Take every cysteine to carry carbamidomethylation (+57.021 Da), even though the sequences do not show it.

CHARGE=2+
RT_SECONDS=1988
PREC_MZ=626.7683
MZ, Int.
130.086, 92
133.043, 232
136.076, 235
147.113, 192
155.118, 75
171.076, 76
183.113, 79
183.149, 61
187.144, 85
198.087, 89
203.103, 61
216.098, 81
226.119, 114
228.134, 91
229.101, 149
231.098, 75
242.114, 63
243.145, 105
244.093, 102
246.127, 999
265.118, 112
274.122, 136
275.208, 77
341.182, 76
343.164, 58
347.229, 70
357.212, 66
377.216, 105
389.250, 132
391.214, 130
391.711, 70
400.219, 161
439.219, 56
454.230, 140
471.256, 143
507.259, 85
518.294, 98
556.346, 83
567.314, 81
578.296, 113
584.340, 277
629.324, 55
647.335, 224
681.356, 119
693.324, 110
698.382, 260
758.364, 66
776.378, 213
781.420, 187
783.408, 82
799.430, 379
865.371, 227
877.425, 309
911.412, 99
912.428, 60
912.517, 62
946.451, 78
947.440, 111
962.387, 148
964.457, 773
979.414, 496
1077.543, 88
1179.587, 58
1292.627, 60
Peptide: CLNGDDACSIK - high
Precursor error: -0.3 ppm | Matched intensity: 30% | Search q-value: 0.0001 | Order taken from the database: C1-L2, G4-D5, S9-I10
Fragment matches: 130.086 (y1-NH3+); 133.043 (a1+); 147.113 (y1+); 246.127 (a2+); 274.122 (b2+); 347.229 (y3+); 507.259 (y4+); 578.296 (y5+); 693.324 (y6+); 865.371 (y8+); 962.387 (y9-NH3+); 979.414 (y9+)

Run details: The biological source of the sample is Entamoeba histolytica HM-1:IMSS. Proteolytic enzyme: trypsin. Instrument | Orbitrap Fusion Lumos.